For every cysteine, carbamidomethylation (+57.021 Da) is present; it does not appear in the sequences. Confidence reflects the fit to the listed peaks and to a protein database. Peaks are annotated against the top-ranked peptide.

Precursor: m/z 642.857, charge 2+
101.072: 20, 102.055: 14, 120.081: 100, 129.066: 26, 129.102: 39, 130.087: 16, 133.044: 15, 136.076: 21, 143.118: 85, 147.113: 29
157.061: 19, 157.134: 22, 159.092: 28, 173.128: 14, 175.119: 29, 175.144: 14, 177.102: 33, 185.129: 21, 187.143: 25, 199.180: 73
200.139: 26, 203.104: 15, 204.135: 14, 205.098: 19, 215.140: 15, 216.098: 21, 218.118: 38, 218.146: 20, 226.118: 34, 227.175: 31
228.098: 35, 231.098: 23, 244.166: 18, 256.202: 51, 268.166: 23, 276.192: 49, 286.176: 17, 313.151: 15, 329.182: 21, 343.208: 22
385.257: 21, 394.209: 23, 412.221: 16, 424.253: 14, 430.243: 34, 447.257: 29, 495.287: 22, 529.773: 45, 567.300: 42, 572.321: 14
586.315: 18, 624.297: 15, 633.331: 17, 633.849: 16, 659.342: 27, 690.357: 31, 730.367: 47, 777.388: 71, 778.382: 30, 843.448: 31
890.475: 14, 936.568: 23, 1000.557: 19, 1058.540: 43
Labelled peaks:
199.18	a2
730.37	y6
529.77	y9^2
1058.54	y9
567.30	y5
430.24	y4
227.18	b2
843.45	y7
175.12	y1
343.21	y3
329.18	int. LSQ
136.08	immonium Y
101.07	immonium Q
586.32	y10^2
633.85	precursor-H2O^2
424.25	b4-H2O
Ranking:
- LLSQLYHSPAR	almost certain, 99%
Modified residues: none
Formula: C58H93N17O16
Share of listed intensity explained: 28%
Bonds covered: 8 of 10
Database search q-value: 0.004
Source protein: ELAV-like protein 1 (ELAVL1, Q15717)
Residues: 195-205
Organism: Homo sapiens
Observed mass: 1283.699 Da
Peptide ends: one end was not made by the enzyme
Residues whose order the peaks leave open: S3-Q4, P9-A10

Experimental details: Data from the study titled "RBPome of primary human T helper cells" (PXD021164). The sample was taken from Homo sapiens. Sample conditions: material: CD4+ T helper cells (TH0 culture); treatment: UV crosslinking; extract: oligo-dT RNA interactome capture eluate, RNase treated. The digesting enzyme was trypsin. Instrument: Q Exactive HF (fragmentation by HCD).